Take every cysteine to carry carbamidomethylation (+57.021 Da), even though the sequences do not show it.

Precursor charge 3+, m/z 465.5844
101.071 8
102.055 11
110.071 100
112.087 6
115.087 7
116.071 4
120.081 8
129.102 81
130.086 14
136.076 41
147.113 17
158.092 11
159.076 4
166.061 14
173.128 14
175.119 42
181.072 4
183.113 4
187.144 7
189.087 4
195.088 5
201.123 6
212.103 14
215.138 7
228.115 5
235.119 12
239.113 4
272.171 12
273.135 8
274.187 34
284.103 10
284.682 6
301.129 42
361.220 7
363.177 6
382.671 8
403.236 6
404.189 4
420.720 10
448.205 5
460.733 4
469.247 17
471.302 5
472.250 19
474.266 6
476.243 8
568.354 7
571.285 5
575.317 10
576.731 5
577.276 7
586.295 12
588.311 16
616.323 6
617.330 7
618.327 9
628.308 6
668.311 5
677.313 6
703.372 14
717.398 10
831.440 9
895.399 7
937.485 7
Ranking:
#1 LKSEPHQVDVSR (almost certain)
Calculated mass: 1393.7314 Da
Mass error: -0.0 ppm
Bond coverage: 8 of 11
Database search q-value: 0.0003
Protein's organism: Homo sapiens
Measured neutral mass: 1393.731 Da
Peak annotations:
H immonium 110.071
y1 175.119
y8^2 469.247
y6 703.372
y1-NH3 158.092
E immonium 102.055
y7^2 420.720
y5 575.317
Q immonium 101.071
y4 476.243
y3 361.220
y8 937.485
y10^2 577.276
internal-PHQ 363.177
R-NH3 immonium 112.087
y8-NH3^2 460.733

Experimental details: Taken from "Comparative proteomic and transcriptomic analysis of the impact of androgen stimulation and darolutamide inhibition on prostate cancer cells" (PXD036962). Species of origin: Homo sapiens. The proteins had been digested by trypsin. Recorded with HCD fragmentation (instrument: Q Exactive Plus).